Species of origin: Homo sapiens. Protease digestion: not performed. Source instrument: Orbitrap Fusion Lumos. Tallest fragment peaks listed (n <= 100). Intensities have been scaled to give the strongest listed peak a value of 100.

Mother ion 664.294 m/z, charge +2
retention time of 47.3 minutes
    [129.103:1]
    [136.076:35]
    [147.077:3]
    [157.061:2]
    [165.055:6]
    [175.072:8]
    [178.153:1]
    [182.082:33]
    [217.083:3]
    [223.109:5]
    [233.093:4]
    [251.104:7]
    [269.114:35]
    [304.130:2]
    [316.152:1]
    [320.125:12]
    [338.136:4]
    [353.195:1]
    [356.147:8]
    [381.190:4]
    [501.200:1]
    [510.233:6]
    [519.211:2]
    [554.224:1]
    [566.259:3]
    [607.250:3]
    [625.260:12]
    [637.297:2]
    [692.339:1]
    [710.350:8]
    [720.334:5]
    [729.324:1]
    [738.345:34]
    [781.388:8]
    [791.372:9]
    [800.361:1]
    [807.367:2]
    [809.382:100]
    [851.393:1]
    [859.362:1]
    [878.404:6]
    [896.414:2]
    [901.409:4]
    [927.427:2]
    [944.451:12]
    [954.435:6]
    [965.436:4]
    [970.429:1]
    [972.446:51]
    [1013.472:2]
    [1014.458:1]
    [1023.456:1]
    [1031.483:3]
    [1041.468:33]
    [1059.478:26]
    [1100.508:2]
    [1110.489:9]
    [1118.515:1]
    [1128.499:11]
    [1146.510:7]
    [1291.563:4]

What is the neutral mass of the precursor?
The value is 1326.573 Da, the product of (m/z − 1.00728) and 2.

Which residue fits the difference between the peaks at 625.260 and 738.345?
A gap of 113.085 fits leucine or isoleucine (L/I), residue mass 113.084.

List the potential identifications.
ATAHEDLAYSSY
Chance of being right: 99%
Alternatives: none found

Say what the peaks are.
182.082  y1
269.114  y2
356.147  y3
519.211  y4
381.190  b4
510.233  b5
625.260  b6
738.345  b7
809.382  b8
972.446  b9
1059.478  b10
1146.510  b11
251.104  y2-H2O
338.136  y3-H2O
501.200  y4-H2O
607.250  b6-H2O
304.130  b6-H2O(2+)
720.334  b7-H2O
791.372  b8-H2O
954.435  b9-H2O
1041.468  b10-H2O
1128.499  b11-H2O
353.195  a4
710.350  a7
781.388  a8
944.451  a9
1031.483  a10
1118.515  a11
147.077  internal SS-CO
157.061  internal SS-H2O
175.072  internal SS
136.076  immonium Y

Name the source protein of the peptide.
Amyloid protein-binding protein 2 (APPBP2, Q92624), residues 330 to 341.

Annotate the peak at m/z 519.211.
At m/z 519.211 the ion is y4, which denotes the last 4 residues (YSSY), charge 1+.

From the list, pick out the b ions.
b4, b5, b6, b7, b8, b9, b10 and b11.

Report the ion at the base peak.
You are looking at b8 at m/z 809.382, which corresponds to the first 8 residues (ATAHEDLA), charge 1+.